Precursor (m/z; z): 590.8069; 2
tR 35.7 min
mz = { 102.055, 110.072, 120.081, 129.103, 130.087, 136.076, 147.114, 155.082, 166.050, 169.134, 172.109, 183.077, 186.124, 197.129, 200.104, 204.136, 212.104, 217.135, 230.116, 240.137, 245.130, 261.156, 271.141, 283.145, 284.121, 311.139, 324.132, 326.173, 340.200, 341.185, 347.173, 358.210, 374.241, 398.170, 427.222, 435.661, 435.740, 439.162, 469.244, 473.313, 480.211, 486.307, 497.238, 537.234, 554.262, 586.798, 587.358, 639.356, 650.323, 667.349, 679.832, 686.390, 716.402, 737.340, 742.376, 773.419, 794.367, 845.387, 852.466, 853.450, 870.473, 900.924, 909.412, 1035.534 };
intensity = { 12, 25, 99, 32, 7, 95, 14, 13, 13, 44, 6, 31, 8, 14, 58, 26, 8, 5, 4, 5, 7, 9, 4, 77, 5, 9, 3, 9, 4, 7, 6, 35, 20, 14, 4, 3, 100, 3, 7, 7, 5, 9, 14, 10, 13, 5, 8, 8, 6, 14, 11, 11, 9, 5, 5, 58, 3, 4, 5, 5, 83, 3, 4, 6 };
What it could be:
- FYPGENVGIGK (confidence 99%)
Formula: C55H81N13O16 | Precursor error: +5.8 ppm | Matched intensity: 64% | Bond coverage: 8 of 10 | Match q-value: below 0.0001 | Taxon: Saccharomyces cerevisiae | Order taken from the database: F1-Y2, G8-I9
Fragment ions: 147.114 -> y1, 204.136 -> y2, 374.241 -> y4, 473.313 -> y5, 587.358 -> y6, 716.402 -> y7, 773.419 -> y8, 870.473 -> y9, 435.740 -> y9++, 311.139 -> b2, 129.103 -> y1-H2O, 130.087 -> y1-NH3, 186.124 -> y2-H2O, 852.466 -> y9-H2O, 853.450 -> y9-NH3, 427.222 -> y9-NH3++, 283.145 -> a2, 155.082 -> int. PG, 271.141 -> int. NVG, 398.170 -> int. PGEN, 497.238 -> int. PGENV, 554.262 -> int. PGENVG, 102.055 -> E immonium, 120.081 -> F immonium, 136.076 -> Y immonium

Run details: Origin (species): Saccharomyces cerevisiae. The sample: material: mitochondria; genotype: wild type; method: Orbitrap Exploris 480, DDA positive mode. Protease used: trypsin. Peptide fragmentation: HCD.